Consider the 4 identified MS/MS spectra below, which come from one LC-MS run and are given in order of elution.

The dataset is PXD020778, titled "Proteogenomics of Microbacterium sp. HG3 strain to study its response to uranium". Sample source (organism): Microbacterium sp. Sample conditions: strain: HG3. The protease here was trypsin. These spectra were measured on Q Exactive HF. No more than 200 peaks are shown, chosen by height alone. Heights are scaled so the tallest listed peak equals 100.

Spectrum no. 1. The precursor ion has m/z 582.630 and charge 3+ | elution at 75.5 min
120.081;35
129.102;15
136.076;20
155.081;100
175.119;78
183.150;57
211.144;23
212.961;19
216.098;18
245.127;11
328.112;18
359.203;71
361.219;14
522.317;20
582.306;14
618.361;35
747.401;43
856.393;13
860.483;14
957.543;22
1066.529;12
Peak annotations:
175.119,y1
183.150,int. PI-CO
747.401,y7
618.361,y6
120.081,imm(F)
211.144,int. PI
957.543,y9
216.098,b2
328.112,int. PDD
361.219,y3
860.483,y8
245.127,y2-NH3
Match: TNFPDDVPIESGLVSR [90%]
Explained intensity: 56% | Protein match: Protein translocase subunit SecA (secA, A0AAJ5V9M0) | Residues whose order the peaks leave open: T1-N2, F3-V7, S11-L13, V14-S15

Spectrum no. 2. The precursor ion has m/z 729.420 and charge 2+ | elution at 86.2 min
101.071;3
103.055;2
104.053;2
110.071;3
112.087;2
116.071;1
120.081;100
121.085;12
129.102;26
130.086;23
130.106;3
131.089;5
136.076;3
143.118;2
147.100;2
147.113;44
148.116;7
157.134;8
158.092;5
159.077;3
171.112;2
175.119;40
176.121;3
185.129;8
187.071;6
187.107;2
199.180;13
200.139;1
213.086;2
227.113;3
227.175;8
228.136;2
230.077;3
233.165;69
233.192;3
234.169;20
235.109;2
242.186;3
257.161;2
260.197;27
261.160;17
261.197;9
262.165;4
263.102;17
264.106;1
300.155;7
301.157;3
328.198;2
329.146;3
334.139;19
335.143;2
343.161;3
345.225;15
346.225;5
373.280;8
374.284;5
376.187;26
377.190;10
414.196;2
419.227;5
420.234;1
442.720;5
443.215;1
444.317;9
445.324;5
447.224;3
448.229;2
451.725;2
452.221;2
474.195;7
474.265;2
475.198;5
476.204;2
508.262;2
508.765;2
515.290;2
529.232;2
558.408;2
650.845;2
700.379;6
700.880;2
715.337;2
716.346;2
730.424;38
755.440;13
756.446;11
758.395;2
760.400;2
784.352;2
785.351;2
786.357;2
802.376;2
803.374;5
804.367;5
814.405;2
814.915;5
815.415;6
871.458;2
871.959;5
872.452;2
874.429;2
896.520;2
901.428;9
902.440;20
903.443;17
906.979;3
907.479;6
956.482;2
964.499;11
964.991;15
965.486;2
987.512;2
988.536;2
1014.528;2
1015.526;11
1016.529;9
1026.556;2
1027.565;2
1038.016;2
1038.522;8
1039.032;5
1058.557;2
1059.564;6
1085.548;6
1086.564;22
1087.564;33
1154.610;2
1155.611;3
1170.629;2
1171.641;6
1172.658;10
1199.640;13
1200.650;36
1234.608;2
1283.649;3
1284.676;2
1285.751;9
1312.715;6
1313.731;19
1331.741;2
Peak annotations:
147.113,y1
260.197,y2
129.102,y1-H2O
130.086,y1-NH3
901.428,b8
444.317,y4
373.280,y3
474.195,b4
148.116,y1 M+1
1085.548,b10
131.089,y1-NH3 M+1
445.324,y4 M+1
475.198,b4 M+1
242.186,y2-H2O
130.106,y1-H2O M+1
101.071,imm(Q)
227.113,b2-NH3
715.337,b6
112.087,imm(R-NH3)
1014.528,b9
785.351,b7-NH3
786.357,b7-NH3 M+1
716.346,b6 M+1
802.376,b7
784.352,b7-H2O
476.204,b4 M+2
Match: SRDDLQSVIALLK [99%]
Explained intensity: 19% | Protein match: YajQ family cyclic di-GMP-binding protein (NMQ05_14680, A0ACD4B4C5) | Residues whose order the peaks leave open: S1-D4, L5-Q6

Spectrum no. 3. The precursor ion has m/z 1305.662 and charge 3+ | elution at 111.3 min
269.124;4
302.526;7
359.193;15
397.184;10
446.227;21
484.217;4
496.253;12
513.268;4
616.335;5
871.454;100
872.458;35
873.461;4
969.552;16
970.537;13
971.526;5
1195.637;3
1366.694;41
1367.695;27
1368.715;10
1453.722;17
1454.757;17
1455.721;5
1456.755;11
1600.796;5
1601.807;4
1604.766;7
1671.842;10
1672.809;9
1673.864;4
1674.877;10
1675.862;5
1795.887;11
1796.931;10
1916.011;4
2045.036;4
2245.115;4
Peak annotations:
871.454,y9
1366.694,y14
872.458,y9 M+1
1367.695,y14 M+1
446.227,y4
1453.722,y15
969.552,b9
359.193,y3
970.537,y10
496.253,int. PGNQV
1456.755,b13
1674.877,b15
1671.842,y17
397.184,int. PGNQ
616.335,y6
1600.796,y16
873.461,y9 M+2
2045.036,b18
1916.011,b17
513.268,int. PGTGIS
1601.807,y16 M+1
269.124,int. PGN
1195.637,b11
Match: VGTLTLNRNPENFFAQIEQAAFSPGNQVPGTGISPDK [90%]
Explained intensity: 79% | Residues whose order the peaks leave open: V1-N9, P10-E11, N12-F13, F14-A15, Q16-I17, Q19-A20, P24-Q27, P29-T31, G32-I33, P35-K37

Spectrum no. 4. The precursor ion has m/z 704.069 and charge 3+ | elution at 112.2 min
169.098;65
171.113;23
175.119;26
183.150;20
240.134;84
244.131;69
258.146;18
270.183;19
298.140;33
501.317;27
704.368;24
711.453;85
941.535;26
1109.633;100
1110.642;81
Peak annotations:
1109.633,y11
711.453,y7
240.134,b3-H2O
1110.642,y11 M+1
169.098,int. PA
298.140,int. PAE
501.317,y5
175.119,y1
941.535,y9
171.113,int. VA
270.183,int. VVA
258.146,b3
Match: ASVVFDVVALPAETPLIAAAR [90%]
Explained intensity: 84% | Residues whose order the peaks leave open: A1-V3, V4-L10, P11-A12, E13-T14, P15-L16, I17-A20